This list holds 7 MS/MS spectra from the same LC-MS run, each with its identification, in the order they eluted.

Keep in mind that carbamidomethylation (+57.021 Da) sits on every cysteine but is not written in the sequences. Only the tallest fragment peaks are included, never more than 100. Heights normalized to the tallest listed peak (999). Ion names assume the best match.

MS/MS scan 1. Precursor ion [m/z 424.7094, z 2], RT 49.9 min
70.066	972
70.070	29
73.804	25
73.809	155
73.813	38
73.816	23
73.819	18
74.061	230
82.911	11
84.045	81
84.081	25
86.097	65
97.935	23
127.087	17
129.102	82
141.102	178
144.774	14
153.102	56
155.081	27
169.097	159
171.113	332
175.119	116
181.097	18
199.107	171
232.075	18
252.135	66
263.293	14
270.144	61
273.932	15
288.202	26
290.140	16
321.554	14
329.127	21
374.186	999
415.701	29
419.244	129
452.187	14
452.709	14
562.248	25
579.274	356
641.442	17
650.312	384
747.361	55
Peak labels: 175.119: y1 +R, 288.202: y2 +L, 419.244: y3 +M, 579.274: y4 +C, 290.140: y4^2, 650.312: y5 +A, 747.361: y6 +P, 374.186: y6^2, 199.107: b2 +TP, 270.144: b3 +A, 562.248: y4-17, 181.097: b2-18, 252.135: b3-18, 74.061: a1, 171.113: a2, 415.701: parent-18^2, 141.102: int PA-28, 169.097: int PA, 232.075: int AC, 329.127: int PAC, 70.066: imm(P), 86.097: imm(L/I)
Call: TPACMLR (99%)
Modified residues: only the fixed ones
Mass error: -0.2 ppm
Matched intensity: 86%
Precursor neutral mass: 847.404 Da
Residues the ladder does not order: none

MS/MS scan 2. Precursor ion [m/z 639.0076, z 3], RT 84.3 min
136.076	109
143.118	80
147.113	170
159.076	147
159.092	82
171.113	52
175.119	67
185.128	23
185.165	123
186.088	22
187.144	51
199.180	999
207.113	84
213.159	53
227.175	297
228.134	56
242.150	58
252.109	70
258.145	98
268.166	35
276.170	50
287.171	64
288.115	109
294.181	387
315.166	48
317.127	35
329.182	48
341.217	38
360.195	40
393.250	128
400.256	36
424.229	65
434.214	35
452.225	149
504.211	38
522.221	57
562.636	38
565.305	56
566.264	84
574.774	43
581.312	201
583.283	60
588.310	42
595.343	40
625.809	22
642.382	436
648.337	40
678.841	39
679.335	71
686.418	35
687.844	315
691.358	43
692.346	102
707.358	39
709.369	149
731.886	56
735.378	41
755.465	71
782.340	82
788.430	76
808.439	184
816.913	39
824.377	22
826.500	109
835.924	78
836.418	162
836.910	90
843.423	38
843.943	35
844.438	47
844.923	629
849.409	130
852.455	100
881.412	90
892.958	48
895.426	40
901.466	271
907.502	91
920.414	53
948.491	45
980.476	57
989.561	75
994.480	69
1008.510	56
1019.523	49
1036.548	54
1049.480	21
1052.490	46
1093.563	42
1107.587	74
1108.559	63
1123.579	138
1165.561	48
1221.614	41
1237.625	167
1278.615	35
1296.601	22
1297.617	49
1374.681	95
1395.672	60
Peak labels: 147.113: y1 +K, 294.181: y2 +F, 393.250: y3 +V, 581.312: y5 +GM, 709.369: y6 +Q, 808.439: y7 +V, 907.502: y8 +V, 1036.548: y9 +E, 1123.579: y10 +S, 1237.625: y11 +N, 1374.681: y12 +H, 687.844: y12^2, 844.923: y16^2, 901.466: y17^2 +L, 227.175: b2 +IL, 1008.510: b10, 1107.587: b11 +V, 276.170: y2-18, 692.346: y6-17, 1019.523: y9-17, 678.841: y12-18^2, 679.335: y12-17^2, 735.378: y13-18^2, 835.924: y16-18^2, 836.418: y16-17^2, 892.958: y17-17^2, 199.180: a2, 143.118: int LG-28, 171.113: int LG, 186.088: int QG, 228.134: int VQ, 252.109: int HN, 315.166: int LGSG, 317.127: int QGM, 452.225: int IHNS
Call: ILGSGIHNSEVVQGMVFK (99%)
Modified residues: none
Mass error: -1.2 ppm
Matched intensity: 57%
Protein: T-complex protein 1 subunit theta (NEMVEDRAFT_v1g244189, A7SBU6)
Precursor neutral mass: 1914.001 Da
Residues the ladder does not order: G3-I6, G14-M15
Further peaks fit a co-eluting peptide: SGIAVNFIDGQR [z=2] - 175.119: y1, 258.145: b3, 329.182: b4, 360.195: y3, 588.310: y5, 948.491: y8

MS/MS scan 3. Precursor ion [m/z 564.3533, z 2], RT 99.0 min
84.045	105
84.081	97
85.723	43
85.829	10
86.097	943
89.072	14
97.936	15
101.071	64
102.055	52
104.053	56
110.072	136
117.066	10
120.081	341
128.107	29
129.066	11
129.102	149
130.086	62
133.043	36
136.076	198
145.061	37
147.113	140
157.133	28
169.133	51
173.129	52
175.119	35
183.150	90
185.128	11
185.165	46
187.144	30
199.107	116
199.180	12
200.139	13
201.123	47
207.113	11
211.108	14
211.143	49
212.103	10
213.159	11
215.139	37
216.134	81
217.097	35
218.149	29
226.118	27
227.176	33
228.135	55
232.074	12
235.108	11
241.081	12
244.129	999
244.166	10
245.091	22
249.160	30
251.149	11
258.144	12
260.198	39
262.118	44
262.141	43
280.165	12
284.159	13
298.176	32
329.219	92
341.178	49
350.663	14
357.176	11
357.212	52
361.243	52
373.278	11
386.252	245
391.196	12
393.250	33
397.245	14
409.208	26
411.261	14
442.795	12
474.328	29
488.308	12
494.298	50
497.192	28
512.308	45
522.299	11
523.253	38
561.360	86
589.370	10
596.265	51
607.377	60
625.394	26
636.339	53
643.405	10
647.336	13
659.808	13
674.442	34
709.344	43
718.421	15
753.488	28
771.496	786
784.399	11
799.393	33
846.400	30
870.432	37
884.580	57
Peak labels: 147.113: y1 +K, 260.198: y2 +L, 361.243: y3 +T, 474.328: y4 +L, 561.360: y5 +S, 674.442: y6 +I, 771.496: y7 +P, 386.252: y7^2, 884.580: y8 +I, 442.795: y8^2, 145.061: b2 +SG, 244.129: b3 +V, 357.212: b4 +I, 129.102: y1-18, 130.086: y1-17, 753.488: y7-18, 226.118: b3-18, 117.066: a2, 216.134: a3, 329.219: a4, 173.129: int IS-28, 183.150: int IP-28, 185.165: int VI-28, 187.144: int LT-28, 201.123: int IS, 211.143: int IP, 213.159: int VI, 215.139: int LT, 280.165: int PIS-18, 298.176: int PIS, 411.261: int IPIS, 512.308: int PISLT, 625.394: int PISLTL, 84.081: imm(K-17), 86.097: imm(L/I)
Call: SGVIPISLTLK (99%)
Modified residues: none
Mass error: -3.6 ppm
Matched intensity: 65%
Protein: Programmed cell death protein 4 (NEMVEDRAFT_v1g233387, A7SMV1)
Precursor neutral mass: 1126.692 Da
Residues the ladder does not order: S1-G2

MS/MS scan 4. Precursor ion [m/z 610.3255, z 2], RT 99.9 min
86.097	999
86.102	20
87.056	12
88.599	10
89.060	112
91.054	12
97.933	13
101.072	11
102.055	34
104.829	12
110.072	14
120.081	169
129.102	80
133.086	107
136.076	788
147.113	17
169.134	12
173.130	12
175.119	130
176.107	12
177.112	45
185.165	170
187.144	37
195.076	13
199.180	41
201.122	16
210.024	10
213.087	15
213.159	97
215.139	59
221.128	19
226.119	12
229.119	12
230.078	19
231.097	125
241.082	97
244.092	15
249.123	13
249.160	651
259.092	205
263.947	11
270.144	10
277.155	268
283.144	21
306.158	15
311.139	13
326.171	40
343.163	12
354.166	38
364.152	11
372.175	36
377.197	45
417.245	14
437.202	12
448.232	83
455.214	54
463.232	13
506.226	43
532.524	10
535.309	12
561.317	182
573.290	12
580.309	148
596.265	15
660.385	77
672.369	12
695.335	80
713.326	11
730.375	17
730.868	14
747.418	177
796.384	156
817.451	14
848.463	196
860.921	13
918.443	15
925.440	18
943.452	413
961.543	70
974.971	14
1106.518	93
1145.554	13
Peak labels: 175.119: y1 +R, 306.158: y2 +M, 377.197: y3 +A, 448.232: y4 +A, 561.317: y5 +L, 660.385: y6 +V, 747.418: y7 +S, 848.463: y8 +T, 961.543: y9 +I, 259.092: b2 +EE, 372.175: b3 +I, 241.082: b2-18, 354.166: b3-18, 455.214: b4-18, 102.055: a1, 231.097: a2, 86.097: imm(L/I)
Call: EEITSVLAAMR (90%)
Modified residues: none
Mass error: +7.1 ppm
Matched intensity: 38%
Protein: 60S ribosomal protein L36 (NEMVEDRAFT_v1g191823, A7SNU0)
Precursor neutral mass: 1218.636 Da
Residues the ladder does not order: none

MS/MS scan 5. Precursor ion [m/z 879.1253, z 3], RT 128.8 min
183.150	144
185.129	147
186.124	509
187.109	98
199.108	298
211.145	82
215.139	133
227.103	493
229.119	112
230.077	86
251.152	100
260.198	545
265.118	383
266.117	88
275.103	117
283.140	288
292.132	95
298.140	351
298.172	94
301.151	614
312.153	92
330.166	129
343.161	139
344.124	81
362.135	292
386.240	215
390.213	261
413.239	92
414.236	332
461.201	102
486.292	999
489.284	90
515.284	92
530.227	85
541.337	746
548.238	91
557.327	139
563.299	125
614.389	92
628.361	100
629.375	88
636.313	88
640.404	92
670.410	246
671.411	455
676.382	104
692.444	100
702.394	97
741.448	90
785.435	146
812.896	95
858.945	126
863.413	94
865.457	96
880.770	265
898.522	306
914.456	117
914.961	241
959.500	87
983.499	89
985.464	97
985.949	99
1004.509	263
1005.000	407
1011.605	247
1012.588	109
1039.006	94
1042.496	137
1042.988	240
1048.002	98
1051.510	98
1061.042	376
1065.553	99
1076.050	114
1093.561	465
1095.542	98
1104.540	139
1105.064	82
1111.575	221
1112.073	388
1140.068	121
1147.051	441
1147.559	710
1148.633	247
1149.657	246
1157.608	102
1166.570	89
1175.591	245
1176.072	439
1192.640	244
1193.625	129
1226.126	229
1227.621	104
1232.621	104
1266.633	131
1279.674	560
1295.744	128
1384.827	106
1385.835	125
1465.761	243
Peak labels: 260.198: y2 +LK, 486.292: y4 +PE, 557.327: y5 +A, 670.410: y6 +L, 785.435: y7 +D, 898.522: y8 +L, 1011.605: y9 +L, 1295.744: y11 +FH, 858.945: y14^2 +CNF, 1004.509: y16^2 +YQ, 1061.042: y17^2 +L, 1111.575: y18^2 +T, 186.124: b2 +GK, 301.151: b3 +D, 414.236: b4 +I, 515.284: b5 +T, 628.361: b6 +L, 812.896: b13^2, 983.499: b16^2 +LLD, 914.456: y15-17^2, 283.140: b3-18, 199.108: b4-17^2, 386.240: a4, 298.140: int APE, 312.153: int DIT-18, 330.166: int DIT, 413.239: int LDLA, 914.961: y15-17^2 13C, 1112.073: y18^2 13C
Call: GKDITLYQCNFFHLLDLAPELK (99%)
Modified residues: only the fixed ones
Mass error: +0.9 ppm
Matched intensity: 38%
Protein: Thiopurine S-methyltransferase (NEMVEDRAFT_v1g83542, A7RJ34)
Precursor neutral mass: 2634.354 Da
Residues the ladder does not order: G1-K2, Y7-Q8, C9-F11, F12-H13, P19-E20, L21-K22

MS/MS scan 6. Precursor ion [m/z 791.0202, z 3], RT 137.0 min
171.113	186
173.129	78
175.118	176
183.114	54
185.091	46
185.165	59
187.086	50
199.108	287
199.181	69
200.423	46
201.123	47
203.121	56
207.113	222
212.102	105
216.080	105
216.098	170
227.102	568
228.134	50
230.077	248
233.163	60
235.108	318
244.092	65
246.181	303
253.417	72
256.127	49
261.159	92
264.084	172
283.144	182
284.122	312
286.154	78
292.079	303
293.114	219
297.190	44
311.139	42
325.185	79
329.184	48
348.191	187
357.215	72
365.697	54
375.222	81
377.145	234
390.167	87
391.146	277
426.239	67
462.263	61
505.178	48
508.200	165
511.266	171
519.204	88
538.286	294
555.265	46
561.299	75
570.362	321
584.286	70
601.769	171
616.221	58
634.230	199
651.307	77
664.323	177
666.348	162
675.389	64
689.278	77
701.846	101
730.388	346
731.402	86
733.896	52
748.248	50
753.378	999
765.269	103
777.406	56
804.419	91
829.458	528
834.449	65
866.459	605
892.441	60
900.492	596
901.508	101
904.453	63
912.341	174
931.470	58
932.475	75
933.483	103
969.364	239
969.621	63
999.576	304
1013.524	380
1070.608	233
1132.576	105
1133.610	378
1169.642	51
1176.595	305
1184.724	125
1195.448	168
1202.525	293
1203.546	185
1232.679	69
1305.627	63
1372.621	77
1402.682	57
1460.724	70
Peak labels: 246.181: y2 +VK, 375.222: y3 +E, 538.286: y4 +Y, 666.348: y5 +Q, 753.378: y6 +S, 866.459: y7 +L, 1013.524: y8 +F, 1176.595: y9 +Y, 1305.627: y10 +E, 1402.682: y11 +P, 701.846: y11^2, 292.079: b2 +CM, 391.146: b3 +V, 519.204: b4 +Q, 634.230: b5 +D, 765.269: b6 +M, 912.341: b7 +F, 969.364: b8 +G, 1195.448: b10 +PE, 357.215: y3-18, 616.221: b5-18, 748.248: b6-17, 264.084: a2, 284.122: int GPE, 348.191: int FLS, 390.167: int PEY, 508.200: int SQYE
Call: CMVQDMFGPEYFLSQYEVK (99%)
Modified residues: only the fixed ones
Mass error: +0.7 ppm
Matched intensity: 38%
Protein: Mini-chromosome maintenance complex-binding protein (NEMVEDRAFT_v1g160748, A7RN02)
Precursor neutral mass: 2370.039 Da
Residues the ladder does not order: C1-M2, V18-K19

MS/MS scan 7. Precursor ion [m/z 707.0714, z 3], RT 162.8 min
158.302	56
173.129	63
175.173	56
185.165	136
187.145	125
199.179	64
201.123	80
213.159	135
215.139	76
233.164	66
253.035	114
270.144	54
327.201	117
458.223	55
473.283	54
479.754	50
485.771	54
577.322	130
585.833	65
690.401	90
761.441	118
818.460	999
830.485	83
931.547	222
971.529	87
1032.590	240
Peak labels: 577.322: y5, 690.401: y6 +I, 761.441: y7 +A, 818.460: y8 +G, 931.547: y9 +L, 1032.590: y10 +T, 213.159: b2 +LV, 327.201: b3 +N, 830.485: b8, 971.529: b10-17, 185.165: a2, 173.129: int VT-28, 187.145: int TL-28, 201.123: int VT, 215.139: int TL
Call: LVNYGGLLASVTLGAISEITK (90%)
Modified residues: none
Mass error: -0.6 ppm
Matched intensity: 80%
Protein: ABC1 atypical kinase-like domain-containing protein (NEMVEDRAFT_v1g110027, A7S9I4)
Precursor neutral mass: 2118.192 Da
Residues the ladder does not order: L1-V2, Y4-L8, A9-V11, S17-K21

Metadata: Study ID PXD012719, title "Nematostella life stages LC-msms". The sample under study is from Nematostella vectensis. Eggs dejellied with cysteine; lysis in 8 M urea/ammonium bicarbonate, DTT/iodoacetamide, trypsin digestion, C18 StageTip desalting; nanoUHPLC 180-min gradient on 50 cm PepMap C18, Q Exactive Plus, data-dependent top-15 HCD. The proteins underwent trypsin digestion. Fragmentation by HCD.